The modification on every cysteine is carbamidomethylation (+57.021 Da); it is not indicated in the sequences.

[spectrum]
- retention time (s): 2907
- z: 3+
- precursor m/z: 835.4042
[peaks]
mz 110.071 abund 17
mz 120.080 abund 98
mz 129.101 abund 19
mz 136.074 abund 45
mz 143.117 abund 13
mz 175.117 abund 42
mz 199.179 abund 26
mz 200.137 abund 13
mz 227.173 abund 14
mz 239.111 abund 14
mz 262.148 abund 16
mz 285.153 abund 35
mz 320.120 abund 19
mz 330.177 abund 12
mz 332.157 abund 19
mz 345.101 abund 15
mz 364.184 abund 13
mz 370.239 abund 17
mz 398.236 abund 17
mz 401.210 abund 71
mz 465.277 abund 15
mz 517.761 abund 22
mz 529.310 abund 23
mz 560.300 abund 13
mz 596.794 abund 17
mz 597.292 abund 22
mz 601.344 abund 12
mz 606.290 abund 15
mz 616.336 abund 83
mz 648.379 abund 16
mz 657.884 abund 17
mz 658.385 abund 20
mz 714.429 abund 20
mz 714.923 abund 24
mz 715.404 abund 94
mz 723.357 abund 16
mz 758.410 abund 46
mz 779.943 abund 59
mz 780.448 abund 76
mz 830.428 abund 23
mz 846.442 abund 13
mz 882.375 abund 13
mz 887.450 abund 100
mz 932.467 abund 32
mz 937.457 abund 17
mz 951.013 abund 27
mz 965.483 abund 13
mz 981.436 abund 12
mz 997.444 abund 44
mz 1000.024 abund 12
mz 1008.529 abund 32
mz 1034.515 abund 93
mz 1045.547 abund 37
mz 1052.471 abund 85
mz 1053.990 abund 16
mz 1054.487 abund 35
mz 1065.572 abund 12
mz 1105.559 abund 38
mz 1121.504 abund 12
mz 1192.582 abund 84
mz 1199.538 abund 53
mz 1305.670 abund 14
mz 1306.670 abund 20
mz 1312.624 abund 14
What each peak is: {"175.117": "y1 +R", "401.210": "y3 +PE", "529.310": "y4 +K", "616.336": "y5 +S", "715.404": "y6 +V", "830.428": "y7 +D", "887.450": "y8 +G", "1034.515": "y9 +F", "517.761": "y9^2+", "1105.559": "y10 +A", "1192.582": "y11 +S", "596.794": "y11^2+", "1305.670": "y12 +L", "1052.471": "b19^2+", "199.179": "internal IL-CO", "227.173": "internal IL", "320.120": "internal FGD", "110.071": "immonium H", "120.080": "immonium F", "597.292": "y11^2+ iso1", "1306.670": "y12 iso1"}
Ranking:
1. (ac)-ANILHDDCAFLSAFGDVSKPER, 0.99
Share of listed intensity explained: 50%; Bond coverage: 11 of 21; Protein match: Endoplasmic reticulum resident protein 44 (ERP44, Q9BS26); Position in protein: 182-203; Species: Homo sapiens

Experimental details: Sample organism: Homo sapiens. Frag. method: HCD.